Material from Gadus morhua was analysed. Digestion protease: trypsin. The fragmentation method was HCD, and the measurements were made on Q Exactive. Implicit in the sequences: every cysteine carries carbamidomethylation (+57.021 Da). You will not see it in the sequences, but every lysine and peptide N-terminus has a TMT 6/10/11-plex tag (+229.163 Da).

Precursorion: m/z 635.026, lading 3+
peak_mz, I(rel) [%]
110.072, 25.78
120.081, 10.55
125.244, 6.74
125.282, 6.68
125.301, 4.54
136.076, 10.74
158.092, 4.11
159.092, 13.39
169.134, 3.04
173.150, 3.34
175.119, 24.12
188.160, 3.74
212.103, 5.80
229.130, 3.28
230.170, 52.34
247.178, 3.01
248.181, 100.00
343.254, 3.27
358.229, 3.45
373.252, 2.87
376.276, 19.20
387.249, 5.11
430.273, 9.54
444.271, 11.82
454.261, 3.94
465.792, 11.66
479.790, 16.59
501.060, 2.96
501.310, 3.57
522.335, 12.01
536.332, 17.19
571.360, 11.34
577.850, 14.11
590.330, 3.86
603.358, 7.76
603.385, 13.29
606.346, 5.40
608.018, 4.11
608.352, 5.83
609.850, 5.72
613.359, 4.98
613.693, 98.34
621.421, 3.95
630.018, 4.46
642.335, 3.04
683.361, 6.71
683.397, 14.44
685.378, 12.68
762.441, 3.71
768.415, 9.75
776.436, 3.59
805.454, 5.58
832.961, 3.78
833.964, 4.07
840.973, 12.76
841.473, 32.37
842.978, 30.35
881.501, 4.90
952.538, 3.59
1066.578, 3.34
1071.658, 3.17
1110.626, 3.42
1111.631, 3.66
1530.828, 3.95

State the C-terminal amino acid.
That is arginine (R).

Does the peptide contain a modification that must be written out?
Yes, the peptide bears oxidation on M7.

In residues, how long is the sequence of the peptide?
It has 12 residues.

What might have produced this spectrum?
GKENALM(+15.99)PNWLR
Estimated confidence: 0.99

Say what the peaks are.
{"175.119": "y1", "685.378": "y5", "387.249": "b3++", "444.271": "b4++", "479.790": "b5++", "1071.658": "b6", "536.332": "b6++", "609.850": "b7++", "158.092": "y1-NH3", "229.130": "y3-NH3++", "768.415": "y6-CH4SO", "881.501": "y7-CH4SO", "952.538": "y8-CH4SO", "1066.578": "y9-CH4SO", "613.693": "precursor-CH4SO+++", "159.092": "imm(W)", "230.170": "whole tag"}

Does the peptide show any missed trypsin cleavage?
Missed sites: 1, after K2.

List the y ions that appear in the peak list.
y1 and y5.